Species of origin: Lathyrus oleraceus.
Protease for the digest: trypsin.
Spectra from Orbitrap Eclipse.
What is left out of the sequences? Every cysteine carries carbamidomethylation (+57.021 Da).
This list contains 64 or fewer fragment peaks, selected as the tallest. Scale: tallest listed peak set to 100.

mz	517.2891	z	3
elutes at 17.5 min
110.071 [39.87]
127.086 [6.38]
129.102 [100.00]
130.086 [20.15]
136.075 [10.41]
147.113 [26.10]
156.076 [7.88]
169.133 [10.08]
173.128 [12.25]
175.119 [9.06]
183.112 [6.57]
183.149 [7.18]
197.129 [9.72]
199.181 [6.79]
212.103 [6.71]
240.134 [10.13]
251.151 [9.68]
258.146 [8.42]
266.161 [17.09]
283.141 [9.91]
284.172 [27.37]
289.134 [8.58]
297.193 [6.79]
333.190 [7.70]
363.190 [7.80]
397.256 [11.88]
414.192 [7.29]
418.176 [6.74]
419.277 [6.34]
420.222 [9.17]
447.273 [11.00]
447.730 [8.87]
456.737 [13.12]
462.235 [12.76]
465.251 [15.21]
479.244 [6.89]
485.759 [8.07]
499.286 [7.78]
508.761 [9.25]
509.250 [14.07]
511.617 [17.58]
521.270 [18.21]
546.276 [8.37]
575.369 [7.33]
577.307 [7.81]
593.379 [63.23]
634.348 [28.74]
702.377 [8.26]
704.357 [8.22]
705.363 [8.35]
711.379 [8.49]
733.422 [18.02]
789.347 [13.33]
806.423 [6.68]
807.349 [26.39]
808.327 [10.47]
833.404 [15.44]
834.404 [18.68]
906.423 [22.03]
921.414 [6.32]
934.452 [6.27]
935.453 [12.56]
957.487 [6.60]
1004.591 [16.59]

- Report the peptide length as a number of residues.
  Residues: 13.

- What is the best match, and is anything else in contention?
  - KECKPNSLPVLHK: very strong, 99%

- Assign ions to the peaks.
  {"imm(H)": 110.071, "y1-H2O": 129.102, "y1-NH3": 130.086, "y1": 147.113, "b2-H2O": 240.134, "b2": 258.146, "y2-H2O": 266.161, "y2": 284.172, "y5(2+)": 297.193, "y3": 397.256, "b7-NH3(2+)": 414.192, "b3": 418.176, "int. PVLH": 447.273, "b8(2+)": 479.244, "p-NH3(3+)": 511.617, "b4": 546.276, "b10(2+)": 577.307, "y5": 593.379, "b12(2+)": 702.377, "y12(2+)": 711.379, "b8": 957.487, "y9": 1004.591}

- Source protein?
  Large ribosomal subunit protein uL24c (RPL24, P11893, Pisum sativum), residues 58 to 70 (not unique: other genes encoding it, 1).

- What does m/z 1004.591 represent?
  m/z 1004.591 is identified as y9, representing the last 9 residues (PNSLPVLHK), charge 1+.

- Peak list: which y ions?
  y1, y2, y3, y5, y9 and y12.